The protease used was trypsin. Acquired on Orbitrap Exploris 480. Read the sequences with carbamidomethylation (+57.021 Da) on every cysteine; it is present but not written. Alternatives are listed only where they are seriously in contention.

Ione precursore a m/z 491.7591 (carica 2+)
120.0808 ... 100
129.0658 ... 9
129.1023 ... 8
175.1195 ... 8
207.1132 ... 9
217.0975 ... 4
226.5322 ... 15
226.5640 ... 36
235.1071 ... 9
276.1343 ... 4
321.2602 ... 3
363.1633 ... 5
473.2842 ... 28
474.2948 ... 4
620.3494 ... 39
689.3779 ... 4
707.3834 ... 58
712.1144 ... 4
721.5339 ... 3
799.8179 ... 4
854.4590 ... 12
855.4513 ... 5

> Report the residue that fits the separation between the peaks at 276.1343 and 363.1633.
With a residue mass of 87.0320, serine (S) matches the gap of 87.0290.

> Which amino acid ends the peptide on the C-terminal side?
Arginine (R).

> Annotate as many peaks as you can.
120.0808 F immonium, 707.3834 y6, 620.3494 y5, 473.2842 y4, 854.4590 y7, 235.1071 FS internal, 207.1132 FS-28 internal, 129.0658 b2, 175.1195 y1, 363.1633 b4, 689.3779 y6-18, 276.1343 b3, 217.0975 FS-18 internal

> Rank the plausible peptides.
GAFSFGQLR
Conf.: 0.99

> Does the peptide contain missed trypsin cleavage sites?
Missed cleavages: none.